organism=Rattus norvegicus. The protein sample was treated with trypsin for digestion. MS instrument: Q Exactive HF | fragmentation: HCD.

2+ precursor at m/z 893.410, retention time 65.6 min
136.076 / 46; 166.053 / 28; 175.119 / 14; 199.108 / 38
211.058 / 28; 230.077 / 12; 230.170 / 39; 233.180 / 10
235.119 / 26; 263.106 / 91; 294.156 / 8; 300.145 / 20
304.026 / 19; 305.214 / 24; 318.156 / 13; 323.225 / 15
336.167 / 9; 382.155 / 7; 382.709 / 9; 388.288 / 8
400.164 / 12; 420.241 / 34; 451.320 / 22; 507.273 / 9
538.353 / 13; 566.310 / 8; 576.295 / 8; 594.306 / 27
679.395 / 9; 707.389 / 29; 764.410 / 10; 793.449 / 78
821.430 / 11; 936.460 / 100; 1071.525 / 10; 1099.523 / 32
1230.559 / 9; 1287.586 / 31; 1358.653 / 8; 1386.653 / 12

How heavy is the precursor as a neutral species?
First m/z − 1.00728, then × 2: 1784.805 Da.

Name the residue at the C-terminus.
It is methionine (M).

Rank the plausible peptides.
1. [TMTpro]-DSSLGGDYMGVHPM[Oxidation] - 0.99

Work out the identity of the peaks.
b7 (936.460), y2 (263.106), imm(Y) (136.076), y2-CH4SO (199.108), b1 (420.241), b8 (1099.523), b10 (1287.586), b4 (707.389), y1 (166.053), b3 (594.306), int(HP) (235.119), tag ion (305.214), int(GGD) (230.077), y3 (400.164), b11 (1386.653), b6 (821.430), b5 (764.410), a8 (1071.525), y3-CH4SO (336.167), b2 (507.273), a4 (679.395), b9 (1230.559), a11 (1358.653), b3-H2O (576.295), int(GVH) (294.156), a3 (566.310), y3-H2O (382.155)

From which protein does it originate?
Bile acid-CoA:amino acid N-acyltransferase (Baat, Q63276), residues 63 to 76.

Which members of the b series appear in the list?
b1, b2, b3, b4, b5, b6, b7, b8, b9, b10 and b11.

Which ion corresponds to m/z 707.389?
m/z 707.389 is assigned as b4, that is, the first 4 residues (DSSL), charge 1+.